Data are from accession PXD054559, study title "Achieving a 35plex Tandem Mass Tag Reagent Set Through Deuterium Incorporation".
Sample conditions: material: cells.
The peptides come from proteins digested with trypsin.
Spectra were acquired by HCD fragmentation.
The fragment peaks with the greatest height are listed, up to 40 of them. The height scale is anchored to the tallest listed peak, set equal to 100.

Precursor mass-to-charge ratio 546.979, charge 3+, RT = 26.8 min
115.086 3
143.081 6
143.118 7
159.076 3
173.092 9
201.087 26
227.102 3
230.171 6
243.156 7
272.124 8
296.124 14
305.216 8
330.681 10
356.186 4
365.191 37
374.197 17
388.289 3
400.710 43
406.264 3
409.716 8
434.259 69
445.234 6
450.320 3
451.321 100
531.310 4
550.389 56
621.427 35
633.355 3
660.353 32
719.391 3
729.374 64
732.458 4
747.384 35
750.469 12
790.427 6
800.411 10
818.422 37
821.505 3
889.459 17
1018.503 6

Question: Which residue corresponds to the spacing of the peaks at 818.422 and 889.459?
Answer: The two peaks differ by 71.037; this matches alanine (A), residue mass 71.037.

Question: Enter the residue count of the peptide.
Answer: Residues: 10.

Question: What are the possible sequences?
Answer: [+304.2071]-EPESAAEAVK[+304.2071]
Confidence: very high

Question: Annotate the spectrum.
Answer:
ion	m/z
internal AA-CO	115.086
internal AA	143.081
internal SA	159.076
internal AE-CO	173.092
internal AE	201.087
internal PE	227.102
internal AAE	272.124
intact tag	305.216
a1	406.264
b1	434.259
y1	451.321
b2	531.310
y2	550.389
y3	621.427
b3	660.353
a4	719.391
b4-H2O	729.374
y4-H2O	732.458
b4	747.384
y4	750.469
a5	790.427
b5-H2O	800.411
b5	818.422
y5	821.505
b6	889.459
b7	1018.503

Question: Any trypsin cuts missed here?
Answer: There are none.

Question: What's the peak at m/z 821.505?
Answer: The signal at m/z 821.505 is annotated y5: the last 5 residues (AEAVK), charge 1+.